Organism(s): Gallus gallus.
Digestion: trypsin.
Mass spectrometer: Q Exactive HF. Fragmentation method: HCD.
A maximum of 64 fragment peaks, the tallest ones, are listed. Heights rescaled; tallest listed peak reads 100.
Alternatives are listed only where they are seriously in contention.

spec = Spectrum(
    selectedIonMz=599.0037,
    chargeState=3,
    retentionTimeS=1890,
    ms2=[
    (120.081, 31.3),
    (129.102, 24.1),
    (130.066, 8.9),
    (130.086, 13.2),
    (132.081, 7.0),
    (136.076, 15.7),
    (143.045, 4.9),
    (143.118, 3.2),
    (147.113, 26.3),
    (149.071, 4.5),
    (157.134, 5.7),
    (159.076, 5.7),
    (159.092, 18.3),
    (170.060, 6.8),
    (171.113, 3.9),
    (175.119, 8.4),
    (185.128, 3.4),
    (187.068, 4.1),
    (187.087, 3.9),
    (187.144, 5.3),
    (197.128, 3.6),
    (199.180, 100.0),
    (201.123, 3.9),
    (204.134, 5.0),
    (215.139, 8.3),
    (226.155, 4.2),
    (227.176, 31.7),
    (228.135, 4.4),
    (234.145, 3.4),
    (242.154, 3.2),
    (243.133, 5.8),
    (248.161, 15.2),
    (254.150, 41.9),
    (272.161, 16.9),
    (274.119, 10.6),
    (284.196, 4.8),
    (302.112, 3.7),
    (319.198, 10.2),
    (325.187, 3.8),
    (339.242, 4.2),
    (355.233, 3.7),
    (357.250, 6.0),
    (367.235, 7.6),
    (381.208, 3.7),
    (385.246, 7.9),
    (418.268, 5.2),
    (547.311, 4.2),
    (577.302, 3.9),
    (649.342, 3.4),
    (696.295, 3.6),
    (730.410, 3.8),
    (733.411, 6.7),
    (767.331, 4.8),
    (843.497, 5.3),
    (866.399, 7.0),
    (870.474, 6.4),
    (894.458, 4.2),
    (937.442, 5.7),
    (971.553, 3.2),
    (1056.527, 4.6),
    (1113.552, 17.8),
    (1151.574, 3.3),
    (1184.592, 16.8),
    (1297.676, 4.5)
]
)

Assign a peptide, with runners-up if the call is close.
ILGTLLAGGEHSVEVATK
Match probability: 99%
Next best: n/a

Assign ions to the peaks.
{"y1-H2O": 129.10, "y1-NH3": 130.09, "internal-LG-CO": 143.12, "y1": 147.11, "internal-LA-CO": 157.13, "internal-GT": 159.08, "internal-LG": 171.11, "internal-LA": 185.13, "internal-TL-CO": 187.14, "internal-TL-H2O": 197.13, "a2": 199.18, "y4-NH3^2": 201.12, "internal-TL": 215.14, "b2": 227.18, "y2": 248.16, "internal-LGT-H2O": 254.15, "internal-LGT": 272.16, "b3": 284.20, "y3": 319.20, "internal-LLAG": 355.23, "a4": 357.25, "b4-H2O": 367.24, "b4": 385.25, "y4": 418.27, "y5": 547.31, "y13^2": 649.34, "y7": 733.41, "y8": 870.47, "y10": 1056.53, "y11": 1113.55, "y12": 1184.59, "y13": 1297.68}

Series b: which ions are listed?
b2, b3 and b4.